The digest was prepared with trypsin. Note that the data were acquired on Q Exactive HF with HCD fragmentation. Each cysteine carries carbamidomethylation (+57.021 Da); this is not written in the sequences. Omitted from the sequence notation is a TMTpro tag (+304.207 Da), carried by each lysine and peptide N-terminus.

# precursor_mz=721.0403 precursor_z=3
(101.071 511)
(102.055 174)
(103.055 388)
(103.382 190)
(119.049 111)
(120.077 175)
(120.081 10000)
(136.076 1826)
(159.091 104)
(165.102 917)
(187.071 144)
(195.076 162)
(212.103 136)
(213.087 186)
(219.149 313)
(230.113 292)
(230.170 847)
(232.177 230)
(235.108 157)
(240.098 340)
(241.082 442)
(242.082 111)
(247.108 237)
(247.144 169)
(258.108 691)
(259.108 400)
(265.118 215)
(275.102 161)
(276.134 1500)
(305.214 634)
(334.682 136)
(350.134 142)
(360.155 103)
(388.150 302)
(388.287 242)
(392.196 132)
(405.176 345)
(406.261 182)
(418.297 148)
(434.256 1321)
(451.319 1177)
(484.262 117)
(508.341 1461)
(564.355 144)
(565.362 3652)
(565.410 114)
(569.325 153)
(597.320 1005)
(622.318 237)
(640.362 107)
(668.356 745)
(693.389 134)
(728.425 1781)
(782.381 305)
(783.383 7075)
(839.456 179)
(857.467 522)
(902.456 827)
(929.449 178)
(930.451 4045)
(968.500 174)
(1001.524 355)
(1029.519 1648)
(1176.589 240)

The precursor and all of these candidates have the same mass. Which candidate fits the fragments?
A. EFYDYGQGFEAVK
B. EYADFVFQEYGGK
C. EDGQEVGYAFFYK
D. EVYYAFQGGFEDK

The answer is B, EYADFVFQEYGGK. Ion types: b and y; matched: 2 for A, 12 for B, 2 for C and 2 for D.

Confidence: 99%
Marked peaks:
120.081,immonium F
783.383,b4
930.451,b5
565.362,y3
136.076,immonium Y
728.425,y4
1029.519,b6
276.134,internal FQ
508.341,y2
434.256,b1
451.319,y1
597.320,b2
902.456,a5
668.356,b3
258.108,internal QE
305.214,intact tag
857.467,y5
101.071,immonium Q
1001.524,a6
405.176,internal FQE
240.098,internal QE-H2O
219.149,internal FV-CO
230.113,internal QE-CO
1176.589,b7
406.261,a1
839.456,y5-H2O
968.500,y6-NH3
102.055,immonium E
247.144,internal FV
235.108,internal YA
569.325,a2
187.071,internal AD
350.134,internal YAD
484.262,y6-H2O^2
640.362,a3